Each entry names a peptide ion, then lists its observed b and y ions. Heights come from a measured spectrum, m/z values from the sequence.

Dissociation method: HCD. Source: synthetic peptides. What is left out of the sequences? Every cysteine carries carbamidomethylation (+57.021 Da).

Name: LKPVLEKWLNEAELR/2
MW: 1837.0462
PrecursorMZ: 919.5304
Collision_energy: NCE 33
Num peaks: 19
175.119 15 y1
242.186 6 b2
288.203 15 y2
488.283 5 y4
579.817 5 y9^2
617.325 6 y5
644.338 3 y10^2
700.880 16 y11^2
731.368 21 y6
750.414 6 y12^2
798.941 100 y13^2
844.452 29 y7
862.988 10 y14^2
1030.532 58 y8
1158.627 30 y9
1287.669 34 y10
1400.753 24 y11
1499.822 7 y12
1596.874 28 y13

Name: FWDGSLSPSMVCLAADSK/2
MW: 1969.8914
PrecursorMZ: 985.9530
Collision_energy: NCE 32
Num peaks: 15
147.113 12 y1
234.145 42 y2
334.155 100 b2
349.172 27 y3
420.209 46 y4
491.246 61 y5
541.254 5 y10^2
593.235 7 b5
604.330 33 y6
764.361 5 y7
793.352 3 b7
977.436 5 b9
1178.554 8 y11
1265.586 6 y12
1637.751 27 y16

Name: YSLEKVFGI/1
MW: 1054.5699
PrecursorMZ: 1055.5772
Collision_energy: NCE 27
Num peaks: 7
493.229 29 b4
563.355 16 y5
621.324 19 b5
692.398 12 y6
720.393 100 b6
867.461 52 b7
924.483 17 b8